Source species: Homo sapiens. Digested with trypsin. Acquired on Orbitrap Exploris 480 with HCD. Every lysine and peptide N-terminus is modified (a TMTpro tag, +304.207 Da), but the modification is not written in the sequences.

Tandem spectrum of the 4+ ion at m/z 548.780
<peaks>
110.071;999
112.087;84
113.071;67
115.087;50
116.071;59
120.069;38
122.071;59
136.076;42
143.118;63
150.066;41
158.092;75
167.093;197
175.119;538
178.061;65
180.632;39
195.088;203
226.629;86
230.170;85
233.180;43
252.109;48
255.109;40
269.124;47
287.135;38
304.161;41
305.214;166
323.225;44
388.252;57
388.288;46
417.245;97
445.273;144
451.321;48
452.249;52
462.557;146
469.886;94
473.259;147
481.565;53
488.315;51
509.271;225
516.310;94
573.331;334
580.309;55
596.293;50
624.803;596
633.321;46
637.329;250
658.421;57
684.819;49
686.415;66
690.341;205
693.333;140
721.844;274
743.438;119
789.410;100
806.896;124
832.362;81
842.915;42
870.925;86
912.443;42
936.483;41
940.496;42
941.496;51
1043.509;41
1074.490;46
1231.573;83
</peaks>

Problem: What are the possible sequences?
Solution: M[Oxidation]GAGLGHGMDRVGSEIER (prob. 0.99)

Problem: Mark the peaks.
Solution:
m/z 110.071: imm H
m/z 624.803: y11(2+)
m/z 175.119: y1
m/z 573.331: b4-CH4SO
m/z 721.844: y13(2+)
m/z 637.329: b4
m/z 509.271: b2
m/z 690.341: y6
m/z 195.088: internal GH
m/z 167.093: internal GH-CO
m/z 305.214: tag ion
m/z 473.259: y8(2+)
m/z 462.557: y12(3+)
m/z 445.273: b2-CH4SO
m/z 693.333: y12(2+)
m/z 806.896: y15(2+)
m/z 743.438: b6-CH4SO
m/z 789.410: y7
m/z 417.245: y3
m/z 516.310: b3-CH4SO
m/z 870.925: y17(2+)
m/z 112.087: imm R-NH3
m/z 1231.573: y11-NH3
m/z 158.092: y1-NH3
m/z 686.415: b5-CH4SO
m/z 580.309: b3
m/z 481.565: y13(3+)
m/z 452.249: b1
m/z 596.293: y10(2+)
m/z 684.819: y12-NH3(2+)
m/z 252.109: internal GHG
m/z 633.321: y5
m/z 1043.509: y9-NH3
m/z 304.161: y2
m/z 287.135: y2-NH3

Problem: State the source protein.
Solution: Heterogeneous nuclear ribonucleoprotein M (HNRNPM, P52272), residues 419 to 436.

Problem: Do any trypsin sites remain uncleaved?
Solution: 1 altogether: after R11.

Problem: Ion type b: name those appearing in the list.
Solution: b1, b2, b3 and b4.

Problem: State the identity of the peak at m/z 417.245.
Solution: The ion observed at m/z 417.245 is y3. It represents the last 3 residues (IER), charge 1+.